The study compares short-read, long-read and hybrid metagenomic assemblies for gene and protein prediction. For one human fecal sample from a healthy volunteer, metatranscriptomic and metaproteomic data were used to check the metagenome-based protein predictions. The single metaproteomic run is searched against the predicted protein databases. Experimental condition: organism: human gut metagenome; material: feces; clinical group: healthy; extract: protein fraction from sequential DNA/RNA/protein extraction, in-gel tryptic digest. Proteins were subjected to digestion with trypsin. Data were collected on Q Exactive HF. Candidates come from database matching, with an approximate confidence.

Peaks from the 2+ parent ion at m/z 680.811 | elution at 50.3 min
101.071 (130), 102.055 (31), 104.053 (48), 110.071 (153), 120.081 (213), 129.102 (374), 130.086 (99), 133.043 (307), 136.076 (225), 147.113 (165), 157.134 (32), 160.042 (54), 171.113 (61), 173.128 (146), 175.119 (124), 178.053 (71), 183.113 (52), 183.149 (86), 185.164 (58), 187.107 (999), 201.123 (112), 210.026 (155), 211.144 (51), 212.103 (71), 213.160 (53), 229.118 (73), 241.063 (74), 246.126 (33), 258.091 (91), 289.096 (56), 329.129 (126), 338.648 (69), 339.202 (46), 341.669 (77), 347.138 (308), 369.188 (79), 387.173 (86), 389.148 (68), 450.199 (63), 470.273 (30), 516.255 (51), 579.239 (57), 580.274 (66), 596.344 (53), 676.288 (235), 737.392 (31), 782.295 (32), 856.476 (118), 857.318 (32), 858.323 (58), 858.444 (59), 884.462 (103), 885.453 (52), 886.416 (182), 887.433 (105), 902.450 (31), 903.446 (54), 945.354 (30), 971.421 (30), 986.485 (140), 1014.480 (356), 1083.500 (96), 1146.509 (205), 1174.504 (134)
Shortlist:
* RPDFC[Carbamidomethyl]PLQC[Carbamidomethyl]PA - 99%
Elemental formula: C58H89N17O17S2 | Cleavages seen: 7 of 10 | Observed mass: 1359.607 Da
Annotated peaks: 187.11 y2; 347.14 y3; 369.19 b3; 516.26 b4; 676.29 b5; 338.65 b5²⁺; 387.17 b6²⁺; 886.42 b7; 1014.48 b8; 1174.50 b9; 329.13 y3-H2O; 579.24 b9-NH3²⁺; 986.49 a8; 1146.51 a9; 339.20 internal-PLQ; 101.07 immonium Q; 120.08 immonium F; 133.04 immonium C(cam)